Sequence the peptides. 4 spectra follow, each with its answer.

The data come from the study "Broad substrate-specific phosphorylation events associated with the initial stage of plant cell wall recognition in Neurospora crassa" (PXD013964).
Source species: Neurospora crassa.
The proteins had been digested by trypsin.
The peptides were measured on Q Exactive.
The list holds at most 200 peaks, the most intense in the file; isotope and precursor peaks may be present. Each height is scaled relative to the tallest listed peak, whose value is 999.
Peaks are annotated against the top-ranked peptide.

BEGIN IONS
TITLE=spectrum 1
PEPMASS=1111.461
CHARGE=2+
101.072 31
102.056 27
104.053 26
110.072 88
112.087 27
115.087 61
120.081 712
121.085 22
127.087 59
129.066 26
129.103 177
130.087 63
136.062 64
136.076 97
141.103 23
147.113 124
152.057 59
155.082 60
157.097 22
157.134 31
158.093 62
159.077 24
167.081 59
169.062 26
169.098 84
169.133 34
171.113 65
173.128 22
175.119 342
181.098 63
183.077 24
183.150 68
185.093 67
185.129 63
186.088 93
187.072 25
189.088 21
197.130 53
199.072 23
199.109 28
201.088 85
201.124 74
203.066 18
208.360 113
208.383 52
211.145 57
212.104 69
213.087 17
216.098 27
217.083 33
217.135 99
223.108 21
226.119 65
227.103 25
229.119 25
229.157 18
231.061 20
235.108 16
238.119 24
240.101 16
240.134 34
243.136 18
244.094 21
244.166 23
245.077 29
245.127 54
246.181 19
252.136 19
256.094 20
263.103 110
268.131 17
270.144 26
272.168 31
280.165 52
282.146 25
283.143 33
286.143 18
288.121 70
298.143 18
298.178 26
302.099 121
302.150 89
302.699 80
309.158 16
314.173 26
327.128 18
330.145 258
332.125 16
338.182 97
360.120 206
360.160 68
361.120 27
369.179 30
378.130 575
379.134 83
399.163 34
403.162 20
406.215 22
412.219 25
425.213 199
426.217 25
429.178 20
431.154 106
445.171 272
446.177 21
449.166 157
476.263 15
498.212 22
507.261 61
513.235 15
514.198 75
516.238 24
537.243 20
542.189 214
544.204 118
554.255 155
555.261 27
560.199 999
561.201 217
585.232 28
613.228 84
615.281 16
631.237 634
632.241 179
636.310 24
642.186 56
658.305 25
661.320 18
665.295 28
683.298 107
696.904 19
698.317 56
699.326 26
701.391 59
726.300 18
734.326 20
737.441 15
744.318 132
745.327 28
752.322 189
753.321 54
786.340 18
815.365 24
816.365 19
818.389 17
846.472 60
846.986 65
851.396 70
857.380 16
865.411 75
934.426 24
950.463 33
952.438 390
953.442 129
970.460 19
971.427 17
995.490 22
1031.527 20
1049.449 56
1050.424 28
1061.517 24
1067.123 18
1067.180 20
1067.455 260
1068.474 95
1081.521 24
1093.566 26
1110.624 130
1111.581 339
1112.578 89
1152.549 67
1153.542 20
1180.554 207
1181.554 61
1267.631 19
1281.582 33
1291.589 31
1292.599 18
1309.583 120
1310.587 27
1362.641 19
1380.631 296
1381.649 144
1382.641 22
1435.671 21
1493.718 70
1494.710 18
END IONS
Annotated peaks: 175.119 -> y1, 338.182 -> y2, 425.213 -> y3, 554.255 -> y4, 683.298 -> y5, 183.077 -> b2, 330.145 -> b3, 445.171 -> b4, 560.199 -> b5, 631.237 -> b6, 744.318 -> b7, 158.093 -> y1-17, 665.295 -> y5-18, 752.322 -> y6-98, 865.411 -> y7-98, 952.438 -> y8-98, 1067.455 -> y9-98, 1180.554 -> y10-98, 1309.583 -> y11-98, 1380.631 -> y12-98, 1493.718 -> y13-98, 542.189 -> b5-18, 613.228 -> b6-18, 155.082 -> a2, 302.150 -> a3, 157.134 -> int AI-28, 159.077 -> int DA-28, 173.128 -> int SL-28, 185.129 -> int AI, 187.072 -> int DA, 189.088 -> int ES-28, 199.072 -> int ES-18, 201.088 -> int AE, 201.124 -> int SL, 203.066 -> int DS, 217.083 -> int ES, 229.119 -> int LD, 231.061 -> int DD, 235.108 -> int FD-28, 243.136 -> int EL, 263.103 -> int FD, 302.099 -> int DDA, 314.173 -> int IAE, 378.130 -> int FDD, 449.166 -> int AFDD, 101.072 -> imm. Q, 102.056 -> imm. E, 112.087 -> imm. R-17, 120.081 -> imm. F, 136.076 -> imm. Y, 121.085 -> imm. F 13C, 379.134 -> int FDD 13C, 426.217 -> y3 13C, 446.177 -> b4 13C, 555.261 -> y4 13C, 561.201 -> b5 13C, 632.241 -> b6 13C, 745.327 -> b7 13C, 753.321 -> y6-98 13C, 953.442 -> y8-98 13C, 1181.554 -> y10-98 13C, 1310.587 -> y11-98 13C, 1494.710 -> y13-98 13C
Ranking:
1. (pyro)-QAFDDAIAELDSLS(ph)EESYR, probability 0.98
PTMs: cyclisation to pyroglutamate on the N-terminus and phosphorylation on S14
Chemical formula: C92H137N22O40P
Cleavages seen: 11 of 18

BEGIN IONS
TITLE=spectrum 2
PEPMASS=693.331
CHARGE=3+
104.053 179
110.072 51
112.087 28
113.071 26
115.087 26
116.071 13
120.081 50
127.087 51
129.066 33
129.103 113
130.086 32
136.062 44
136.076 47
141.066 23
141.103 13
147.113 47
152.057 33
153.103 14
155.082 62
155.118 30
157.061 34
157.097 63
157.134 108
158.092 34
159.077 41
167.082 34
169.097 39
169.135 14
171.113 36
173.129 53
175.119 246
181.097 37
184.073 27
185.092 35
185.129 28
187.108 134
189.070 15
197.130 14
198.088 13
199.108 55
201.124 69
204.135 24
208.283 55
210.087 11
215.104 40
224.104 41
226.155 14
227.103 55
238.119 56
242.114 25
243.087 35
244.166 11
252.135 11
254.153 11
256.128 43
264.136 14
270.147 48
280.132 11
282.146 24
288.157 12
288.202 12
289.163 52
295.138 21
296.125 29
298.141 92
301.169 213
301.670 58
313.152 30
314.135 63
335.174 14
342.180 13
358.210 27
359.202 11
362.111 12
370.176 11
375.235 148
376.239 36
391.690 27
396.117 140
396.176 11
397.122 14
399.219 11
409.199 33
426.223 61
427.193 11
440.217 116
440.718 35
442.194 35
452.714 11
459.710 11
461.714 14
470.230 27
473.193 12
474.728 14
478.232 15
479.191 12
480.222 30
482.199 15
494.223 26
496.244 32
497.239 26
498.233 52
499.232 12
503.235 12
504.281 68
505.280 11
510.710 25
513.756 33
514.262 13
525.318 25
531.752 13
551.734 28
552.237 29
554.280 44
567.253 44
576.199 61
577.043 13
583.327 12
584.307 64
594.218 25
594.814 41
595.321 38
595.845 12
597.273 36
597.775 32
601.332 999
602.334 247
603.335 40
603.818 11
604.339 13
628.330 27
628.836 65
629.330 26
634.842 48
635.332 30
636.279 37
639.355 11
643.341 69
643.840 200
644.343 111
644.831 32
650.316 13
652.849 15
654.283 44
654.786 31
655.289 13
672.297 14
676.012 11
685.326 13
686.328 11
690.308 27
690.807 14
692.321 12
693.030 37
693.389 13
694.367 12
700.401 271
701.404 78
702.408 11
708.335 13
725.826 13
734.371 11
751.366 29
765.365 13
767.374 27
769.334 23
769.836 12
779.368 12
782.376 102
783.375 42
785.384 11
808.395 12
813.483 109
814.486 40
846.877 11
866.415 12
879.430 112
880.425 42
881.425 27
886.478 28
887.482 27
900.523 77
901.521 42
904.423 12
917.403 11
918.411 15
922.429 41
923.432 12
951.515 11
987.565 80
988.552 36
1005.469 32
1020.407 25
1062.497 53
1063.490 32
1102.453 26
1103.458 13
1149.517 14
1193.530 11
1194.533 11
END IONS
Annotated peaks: 175.119 -> y1, 288.202 -> y2, 375.235 -> y3, 504.281 -> y4, 601.332 -> y5, 301.169 -> y5^2+, 700.401 -> y6, 813.483 -> y7, 900.523 -> y8, 215.104 -> b2, 396.117 -> b3, 594.218 -> b5, 1020.407 -> b11, 158.092 -> y1-17, 358.210 -> y3-17, 583.327 -> y5-18, 584.307 -> y5-17, 734.371 -> y16-17^2+, 298.141 -> b3-98, 496.244 -> b5-98, 576.199 -> b5-18, 650.316 -> b7-98, 751.366 -> b8-98, 808.395 -> b9-98, 922.429 -> b11-98, 187.108 -> a2, 127.087 -> int PG-28, 129.066 -> int GA, 141.066 -> int GT-18, 155.082 -> int PG, 159.077 -> int GT, 169.135 -> int VP-28, 171.113 -> int PT-28, 173.129 -> int SL-28, 181.097 -> int PT-18, 197.130 -> int VP, 199.108 -> int PT, 201.124 -> int SL, 227.103 -> int PE, 238.119 -> int TPG-18, 256.128 -> int TPG, 270.147 -> int SSL-18, 288.157 -> int SSL, 296.125 -> int PES-18, 313.152 -> int PGTG, 314.135 -> int PES, 370.176 -> int PGTGG, 427.193 -> int PGTGGG, 479.191 -> int VT(ph)PT, 112.087 -> imm. R-17, 301.670 -> y5^2+ 13C, 376.239 -> y3 13C, 397.122 -> b3 13C, 505.280 -> y4 13C, 602.334 -> y5 13C, 603.335 -> y5 13C2, 604.339 -> y5 13C3, 701.404 -> y6 13C, 702.408 -> y6 13C2, 814.486 -> y7 13C, 901.521 -> y8 13C, 923.432 -> b11-98 13C
Ranking:
1. DVT(ph)PTPGTGGGASSLVPESIR, probability 0.95
PTMs: phosphorylation on T3
Chemical formula: C84H141N24O35P
Cleavages seen: 12 of 20

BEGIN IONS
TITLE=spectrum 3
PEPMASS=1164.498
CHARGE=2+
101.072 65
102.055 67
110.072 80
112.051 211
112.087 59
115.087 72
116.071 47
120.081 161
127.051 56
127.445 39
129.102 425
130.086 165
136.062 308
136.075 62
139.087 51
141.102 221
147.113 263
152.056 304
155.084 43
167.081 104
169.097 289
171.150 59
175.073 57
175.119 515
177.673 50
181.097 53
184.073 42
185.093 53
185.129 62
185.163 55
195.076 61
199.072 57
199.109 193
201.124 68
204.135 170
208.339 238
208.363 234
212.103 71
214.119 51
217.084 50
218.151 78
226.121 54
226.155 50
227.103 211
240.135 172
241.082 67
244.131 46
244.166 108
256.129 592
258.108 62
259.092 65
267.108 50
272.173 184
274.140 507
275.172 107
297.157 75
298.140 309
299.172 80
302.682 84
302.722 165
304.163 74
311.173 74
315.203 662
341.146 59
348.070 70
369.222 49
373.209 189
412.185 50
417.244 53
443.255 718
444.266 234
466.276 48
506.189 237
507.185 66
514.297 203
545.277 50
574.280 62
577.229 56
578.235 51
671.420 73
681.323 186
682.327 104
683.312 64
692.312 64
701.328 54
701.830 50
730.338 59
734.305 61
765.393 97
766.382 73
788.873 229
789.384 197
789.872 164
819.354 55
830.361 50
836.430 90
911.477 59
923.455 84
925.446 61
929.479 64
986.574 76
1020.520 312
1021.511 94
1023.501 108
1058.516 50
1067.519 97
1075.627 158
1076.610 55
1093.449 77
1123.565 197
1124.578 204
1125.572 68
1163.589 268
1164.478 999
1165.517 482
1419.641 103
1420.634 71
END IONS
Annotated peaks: 147.113 -> y1, 218.151 -> y2, 315.203 -> y3, 671.420 -> y6, 929.479 -> y8, 1058.516 -> y9, 175.073 -> b2, 274.140 -> b3, 373.209 -> b4, 129.102 -> y1-18, 130.086 -> y1-17, 201.124 -> y2-17, 911.477 -> y8-18, 256.129 -> b3-18, 102.055 -> imm. E
Ranking:
1. SSVVIS(ph)DEEDEEEEEVKPAK, probability 0.90
PTMs: phosphorylation on S6
Chemical formula: C93H151N22O45P
Cleavages seen: 9 of 19

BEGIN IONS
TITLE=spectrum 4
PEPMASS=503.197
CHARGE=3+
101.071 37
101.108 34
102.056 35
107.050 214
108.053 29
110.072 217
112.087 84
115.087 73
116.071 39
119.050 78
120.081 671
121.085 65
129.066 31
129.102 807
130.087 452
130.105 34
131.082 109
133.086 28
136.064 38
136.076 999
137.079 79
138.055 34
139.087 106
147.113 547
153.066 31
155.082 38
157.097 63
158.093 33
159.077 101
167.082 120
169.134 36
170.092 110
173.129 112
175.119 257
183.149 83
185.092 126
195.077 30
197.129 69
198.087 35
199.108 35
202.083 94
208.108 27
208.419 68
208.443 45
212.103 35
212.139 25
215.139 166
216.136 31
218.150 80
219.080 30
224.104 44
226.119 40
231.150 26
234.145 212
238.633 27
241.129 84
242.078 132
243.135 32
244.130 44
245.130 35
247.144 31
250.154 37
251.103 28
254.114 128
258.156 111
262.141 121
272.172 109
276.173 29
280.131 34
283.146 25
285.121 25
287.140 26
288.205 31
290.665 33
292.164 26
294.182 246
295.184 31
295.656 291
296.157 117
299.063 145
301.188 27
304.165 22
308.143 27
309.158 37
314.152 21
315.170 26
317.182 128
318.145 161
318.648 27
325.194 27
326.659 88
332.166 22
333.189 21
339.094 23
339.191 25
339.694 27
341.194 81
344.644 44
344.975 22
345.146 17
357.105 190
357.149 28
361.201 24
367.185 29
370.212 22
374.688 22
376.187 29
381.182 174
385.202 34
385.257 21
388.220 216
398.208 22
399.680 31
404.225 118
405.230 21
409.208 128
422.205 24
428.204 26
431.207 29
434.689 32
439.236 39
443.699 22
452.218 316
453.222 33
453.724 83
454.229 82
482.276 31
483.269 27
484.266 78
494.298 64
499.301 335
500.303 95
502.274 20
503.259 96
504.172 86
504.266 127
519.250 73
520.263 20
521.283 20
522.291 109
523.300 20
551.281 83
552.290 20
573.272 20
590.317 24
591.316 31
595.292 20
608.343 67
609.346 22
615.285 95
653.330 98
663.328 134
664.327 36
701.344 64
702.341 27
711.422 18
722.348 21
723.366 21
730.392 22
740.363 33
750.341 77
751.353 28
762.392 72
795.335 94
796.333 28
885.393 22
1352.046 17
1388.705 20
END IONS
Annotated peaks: 147.113 -> y1, 234.145 -> y2, 381.182 -> y3, 452.218 -> y4, 615.285 -> y5, 308.143 -> y5^2+, 292.164 -> b2, 439.236 -> b3, 129.102 -> y1-18, 130.087 -> y1-17, 216.136 -> y2-18, 317.182 -> y3-64, 388.220 -> y4-64, 551.281 -> y5-64, 357.149 -> y6-17^2+, 422.205 -> b3-17, 795.335 -> b7-98, 101.108 -> a1, 120.081 -> imm. F, 136.076 -> imm. Y, 121.085 -> imm. F 13C, 130.105 -> y1-18 13C, 137.079 -> imm. Y 13C, 453.222 -> y4 13C, 796.333 -> b7-98 13C
Ranking:
1. KYFDS(ph)GDYAM(ox)SK, probability 0.98
PTMs: phosphorylation on S5 and oxidation on M10
Chemical formula: C63H91N14O25PS
Cleavages seen: 7 of 11